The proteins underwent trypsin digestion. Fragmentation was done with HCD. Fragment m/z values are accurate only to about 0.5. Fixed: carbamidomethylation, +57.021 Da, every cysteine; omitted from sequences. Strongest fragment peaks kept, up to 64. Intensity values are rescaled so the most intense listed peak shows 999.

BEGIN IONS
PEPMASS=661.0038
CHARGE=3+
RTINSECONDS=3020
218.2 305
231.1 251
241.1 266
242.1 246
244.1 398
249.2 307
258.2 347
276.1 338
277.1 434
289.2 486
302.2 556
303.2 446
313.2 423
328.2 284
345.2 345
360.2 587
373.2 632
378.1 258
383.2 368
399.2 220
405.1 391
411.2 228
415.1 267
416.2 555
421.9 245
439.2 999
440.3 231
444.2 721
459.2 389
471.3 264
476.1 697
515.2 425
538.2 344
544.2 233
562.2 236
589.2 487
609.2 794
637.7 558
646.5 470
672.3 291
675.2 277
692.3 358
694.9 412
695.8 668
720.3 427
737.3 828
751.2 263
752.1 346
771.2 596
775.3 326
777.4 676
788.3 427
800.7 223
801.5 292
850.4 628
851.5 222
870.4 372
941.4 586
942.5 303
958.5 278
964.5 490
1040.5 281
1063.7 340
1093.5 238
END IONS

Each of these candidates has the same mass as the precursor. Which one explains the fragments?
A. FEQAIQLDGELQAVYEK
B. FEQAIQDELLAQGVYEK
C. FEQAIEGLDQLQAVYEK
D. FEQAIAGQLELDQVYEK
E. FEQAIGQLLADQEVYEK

(C)
Matching b and y ions: 10 for A, 7 for B, 12 for C, 8 for D and 8 for E.

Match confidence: 99%
Peak identities:
439.2	y3
737.3	y6
609.2	y5
476.1	b4
850.4	y7
589.2	b5
277.1	b2
405.1	b3
538.2	y4
276.1	y2
775.3	b7
1093.5	y9
440.3	y3 iso1
851.5	y7 iso1